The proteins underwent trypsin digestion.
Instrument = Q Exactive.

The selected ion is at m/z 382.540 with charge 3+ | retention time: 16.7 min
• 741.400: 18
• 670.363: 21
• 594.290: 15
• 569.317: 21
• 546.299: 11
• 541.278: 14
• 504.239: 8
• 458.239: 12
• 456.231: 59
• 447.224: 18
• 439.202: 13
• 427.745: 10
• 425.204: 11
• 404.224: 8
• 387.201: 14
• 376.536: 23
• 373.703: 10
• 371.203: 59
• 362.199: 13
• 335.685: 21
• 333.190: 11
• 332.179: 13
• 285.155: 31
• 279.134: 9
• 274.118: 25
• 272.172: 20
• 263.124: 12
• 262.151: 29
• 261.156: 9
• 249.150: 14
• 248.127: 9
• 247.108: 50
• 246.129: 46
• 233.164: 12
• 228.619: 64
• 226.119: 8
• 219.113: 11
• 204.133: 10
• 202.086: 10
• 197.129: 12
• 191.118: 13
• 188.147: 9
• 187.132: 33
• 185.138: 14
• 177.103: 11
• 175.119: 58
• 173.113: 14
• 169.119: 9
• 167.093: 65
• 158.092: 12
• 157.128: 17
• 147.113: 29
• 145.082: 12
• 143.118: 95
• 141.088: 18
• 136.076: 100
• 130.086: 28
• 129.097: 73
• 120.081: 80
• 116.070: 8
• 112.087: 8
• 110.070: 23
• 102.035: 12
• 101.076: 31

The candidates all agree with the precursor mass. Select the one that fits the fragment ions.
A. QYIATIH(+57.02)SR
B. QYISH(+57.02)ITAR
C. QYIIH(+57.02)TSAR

A.

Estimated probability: 90%
Peak assignments:
110.070  imm. H
112.087  imm. R-NH3
136.076  imm. Y
158.092  y1-NH3
175.119  y1
228.619  y3^2+
262.151  y2
274.118  b2-H2O
335.685  y5^2+
362.199  y6-H2O^2+
371.203  y6^2+
376.536  prec-H2O^3+
387.201  b3-H2O
427.745  y7^2+
439.202  y3-NH3
456.231  y3
458.239  b4-H2O
569.317  y4
670.363  y5
741.400  y6